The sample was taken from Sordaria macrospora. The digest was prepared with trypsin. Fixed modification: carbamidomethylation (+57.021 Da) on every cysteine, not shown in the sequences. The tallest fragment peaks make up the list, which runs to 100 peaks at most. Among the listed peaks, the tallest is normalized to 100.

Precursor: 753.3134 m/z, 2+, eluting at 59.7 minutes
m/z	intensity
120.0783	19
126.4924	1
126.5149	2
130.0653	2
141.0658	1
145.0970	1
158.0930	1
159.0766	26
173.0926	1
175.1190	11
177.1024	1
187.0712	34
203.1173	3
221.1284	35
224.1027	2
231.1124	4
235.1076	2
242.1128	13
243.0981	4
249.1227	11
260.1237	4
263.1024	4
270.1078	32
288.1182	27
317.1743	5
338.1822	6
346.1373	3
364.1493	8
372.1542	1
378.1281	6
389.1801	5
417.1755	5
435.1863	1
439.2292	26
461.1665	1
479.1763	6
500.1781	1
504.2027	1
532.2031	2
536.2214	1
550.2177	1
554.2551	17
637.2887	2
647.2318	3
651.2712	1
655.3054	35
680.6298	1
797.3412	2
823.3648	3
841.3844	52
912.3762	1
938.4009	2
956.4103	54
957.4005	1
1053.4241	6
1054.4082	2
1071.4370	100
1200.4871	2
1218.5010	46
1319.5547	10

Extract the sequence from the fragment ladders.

The neutral mass of the precursor (m/z 753.3134, 2+) is 1504.612 Da.

The y ladder begins at 19.018 (water plus a proton) and is read from the C-terminus:
y1 175.1190: +156.1012 = R
y2 338.1822: +163.0632 = Y
y3 439.2292: +101.0470 = T
y4 554.2551: +115.0259 = D
y5 655.3054: +101.0503 = T
y6 841.3844: +186.0790 = W
y7 956.4103: +115.0259 = D
y8 1071.4370: +115.0267 = D
y9 1218.5010: +147.0640 = F
y10 1319.5547: +101.0537 = T
From the last y ion to the whole peptide (MH+): 186.06 = possibly W, or A + D, or E + G (order not shown)

b ladder (N-terminus first), start = proton (1.007):
b? 187.0712: +186.0639 = possibly W, or A + D, or E + G (order not shown)
b? 288.1182: +101.0470 = T
b? 435.1863: +147.0681 = F
b? 550.2177: +115.0314 = D

These steps get as far as {186.0639}TFDDWTDTYR, leaving the gaps open.

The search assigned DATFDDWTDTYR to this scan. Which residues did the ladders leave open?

186.0639 = DA (calculated 186.064)
The peptide's calculated mass is 1504.611 Da.

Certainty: 99%
Fragment assignments: 120.0783 immonium F; 145.0970 int AT-CO; 158.0930 y_1-NH3; 159.0766 a_2; 173.0926 int AT; 175.1190 y_1; 187.0712 b_2; 221.1284 int TF-CO; 231.1124 int TF-H2O; 235.1076 int FD-CO; 249.1227 int TF; 260.1237 a_3; 263.1024 int FD; 270.1078 b_3-H2O; 288.1182 b_3; 338.1822 y_2; 346.1373 int TFD-H2O; 364.1493 int TFD; 378.1281 int FDD; 417.1755 b_4-H2O; 435.1863 b_4; 439.2292 y_3; 479.1763 int TFDD; 532.2031 b_5-H2O; 536.2214 y_8^2; 550.2177 b_5; 554.2551 y_4; 637.2887 y_5-H2O; 647.2318 b_6-H2O; 651.2712 y_10-H2O^2; 655.3054 y_5; 823.3648 y_6-H2O; 841.3844 y_6; 938.4009 y_7-H2O; 956.4103 y_7; 1053.4241 y_8-H2O; 1054.4082 y_8-NH3; 1071.4370 y_8; 1200.4871 y_9-H2O; 1218.5010 y_9; 1319.5547 y_10